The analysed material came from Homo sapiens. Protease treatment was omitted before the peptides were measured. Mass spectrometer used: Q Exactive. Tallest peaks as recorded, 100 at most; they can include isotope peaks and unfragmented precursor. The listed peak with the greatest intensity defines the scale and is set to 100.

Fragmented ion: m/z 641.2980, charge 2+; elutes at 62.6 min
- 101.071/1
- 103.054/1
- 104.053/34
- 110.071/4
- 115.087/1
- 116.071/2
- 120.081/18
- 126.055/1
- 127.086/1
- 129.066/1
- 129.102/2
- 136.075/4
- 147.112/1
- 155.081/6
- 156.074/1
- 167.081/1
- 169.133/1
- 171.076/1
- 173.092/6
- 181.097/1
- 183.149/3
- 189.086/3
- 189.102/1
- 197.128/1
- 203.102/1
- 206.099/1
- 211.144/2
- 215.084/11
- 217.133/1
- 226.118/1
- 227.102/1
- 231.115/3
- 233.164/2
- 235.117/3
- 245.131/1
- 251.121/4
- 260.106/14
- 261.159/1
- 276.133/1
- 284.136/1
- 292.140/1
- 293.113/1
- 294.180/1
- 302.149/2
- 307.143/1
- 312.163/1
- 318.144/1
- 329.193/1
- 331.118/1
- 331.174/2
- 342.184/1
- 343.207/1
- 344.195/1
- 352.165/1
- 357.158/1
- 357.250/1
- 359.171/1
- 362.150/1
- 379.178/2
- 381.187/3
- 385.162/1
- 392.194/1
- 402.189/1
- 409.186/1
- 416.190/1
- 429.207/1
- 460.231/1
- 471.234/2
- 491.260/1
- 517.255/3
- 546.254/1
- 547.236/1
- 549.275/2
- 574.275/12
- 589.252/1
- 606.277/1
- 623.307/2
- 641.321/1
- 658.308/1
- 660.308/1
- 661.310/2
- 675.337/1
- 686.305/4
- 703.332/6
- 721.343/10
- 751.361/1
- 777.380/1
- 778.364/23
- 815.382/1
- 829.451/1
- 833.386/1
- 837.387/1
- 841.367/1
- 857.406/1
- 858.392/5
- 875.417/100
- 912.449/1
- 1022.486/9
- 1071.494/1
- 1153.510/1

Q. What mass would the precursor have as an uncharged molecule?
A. It comes to 1280.581 Da, via (m/z − 1.00728) × 2.

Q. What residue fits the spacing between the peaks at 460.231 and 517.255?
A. The spacing of 57.024 matches glycine (G), whose residue mass is 57.021.

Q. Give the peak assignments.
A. 173.092 is y2; 329.193 is y3; 460.231 is y4; 517.255 is y5; 574.275 is y6; 721.343 is y7; 778.364 is y8; 875.417 is y9; 1022.486 is y10; 129.066 is b2; 260.106 is b3; 155.081 is y2-H2O; 312.163 is y3-NH3; 858.392 is y9-NH3; 546.254 is b11-H2O(2+); 101.071 is a2; 302.149 is internal-FPG; 359.171 is internal-PGFG; 402.189 is internal-GGMR; 416.190 is internal-PGFGG; 547.236 is internal-PGFGGM; 104.053 is immonium M; 120.081 is immonium F

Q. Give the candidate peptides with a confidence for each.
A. GAMFPGFGGMRPG (confidence 99%)